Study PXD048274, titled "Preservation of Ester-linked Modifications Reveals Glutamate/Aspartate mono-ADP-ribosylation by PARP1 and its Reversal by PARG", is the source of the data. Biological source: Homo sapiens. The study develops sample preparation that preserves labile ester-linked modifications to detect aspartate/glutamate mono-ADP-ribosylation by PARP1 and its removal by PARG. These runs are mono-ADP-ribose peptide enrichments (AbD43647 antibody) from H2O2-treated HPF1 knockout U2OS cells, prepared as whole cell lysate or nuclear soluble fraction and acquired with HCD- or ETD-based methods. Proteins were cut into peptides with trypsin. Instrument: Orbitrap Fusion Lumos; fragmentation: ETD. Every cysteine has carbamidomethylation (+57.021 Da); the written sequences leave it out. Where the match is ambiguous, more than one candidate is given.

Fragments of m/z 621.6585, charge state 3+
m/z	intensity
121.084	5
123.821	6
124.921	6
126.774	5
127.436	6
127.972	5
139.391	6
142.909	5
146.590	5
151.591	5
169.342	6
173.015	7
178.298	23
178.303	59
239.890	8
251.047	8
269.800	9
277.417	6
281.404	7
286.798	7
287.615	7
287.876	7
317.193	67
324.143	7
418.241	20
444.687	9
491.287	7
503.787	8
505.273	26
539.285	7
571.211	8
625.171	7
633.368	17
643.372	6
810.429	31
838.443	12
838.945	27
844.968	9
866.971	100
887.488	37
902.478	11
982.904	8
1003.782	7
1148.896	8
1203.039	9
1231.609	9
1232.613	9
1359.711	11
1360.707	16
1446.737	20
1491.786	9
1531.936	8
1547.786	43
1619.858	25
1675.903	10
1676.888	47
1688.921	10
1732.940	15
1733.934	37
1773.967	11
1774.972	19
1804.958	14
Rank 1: NGKTSKKITIADCGQLE (99%)
Modified residues: only the fixed ones; Calculated monoisotopic mass: 1861.9568 Da; Mass error: -1.7 ppm; Intensity explained: 49%; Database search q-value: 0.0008; Species: Homo sapiens; Measured neutral mass: 1861.954 Da
Matched peaks:
121.084	5	n/a
123.821	6	n/a
124.921	6	n/a
126.774	5	n/a
127.436	6	n/a
127.972	5	n/a
139.391	6	n/a
142.909	5	n/a
146.590	5	n/a
151.591	5	n/a
169.342	6	n/a
173.015	7	n/a
178.298	23	n/a
178.303	59	n/a
239.890	8	n/a
251.047	8	n/a
269.800	9	n/a
277.417	6	n/a
281.404	7	n/a
286.798	7	n/a
287.615	7	n/a
287.876	7	n/a
317.193	67	c3
324.143	7	n/a
418.241	20	c4
444.687	9	n/a
491.287	7	n/a
503.787	8	n/a
505.273	26	c5
539.285	7	n/a
571.211	8	n/a
625.171	7	n/a
633.368	17	c6
643.372	6	n/a
810.429	31	c15++
838.443	12	z15++
838.945	27	n/a
844.968	9	n/a
866.971	100	c16++
887.488	37	n/a
902.478	11	n/a
982.904	8	n/a
1003.782	7	n/a
1148.896	8	n/a
1203.039	9	n/a
1231.609	9	z11
1232.613	9	z11+H
1359.711	11	z12
1360.707	16	z12+H
1446.737	20	z13
1491.786	9	c14
1531.936	8	n/a
1547.786	43	z14
1619.858	25	c15
1675.903	10	n/a
1676.888	47	z15+H
1688.921	10	n/a
1732.940	15	c16
1733.934	37	n/a
1773.967	11	n/a
1774.972	19	n/a
1804.958	14	n/a